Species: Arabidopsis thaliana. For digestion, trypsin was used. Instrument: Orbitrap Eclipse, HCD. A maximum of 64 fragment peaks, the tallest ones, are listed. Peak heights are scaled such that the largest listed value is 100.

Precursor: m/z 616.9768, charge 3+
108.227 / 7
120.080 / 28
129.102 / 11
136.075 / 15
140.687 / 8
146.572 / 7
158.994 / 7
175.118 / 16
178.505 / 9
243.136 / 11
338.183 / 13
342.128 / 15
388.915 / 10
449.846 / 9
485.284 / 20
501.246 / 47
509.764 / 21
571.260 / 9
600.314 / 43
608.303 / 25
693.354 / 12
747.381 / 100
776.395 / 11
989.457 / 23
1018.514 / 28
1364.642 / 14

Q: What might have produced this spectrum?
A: IENKPEDYIFVYYR, almost certain, 99%

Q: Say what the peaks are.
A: y5 at 747.381; y3 at 501.246; y4 at 600.314; immonium F at 120.080; b8 at 989.457; y1 at 175.118; immonium Y at 136.075; int. PED at 342.128; y10 at 1364.642; y2 at 338.183; b6-H2O at 693.354; b2 at 243.136

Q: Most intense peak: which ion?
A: What appears at m/z 747.381 is y5, namely the last 5 residues (FVYYR), charge 1+.

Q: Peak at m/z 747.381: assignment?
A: For m/z 747.381, the assignment is y5: the last 5 residues (FVYYR), charge 1+.

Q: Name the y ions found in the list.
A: y1, y2, y3, y4, y5 and y10.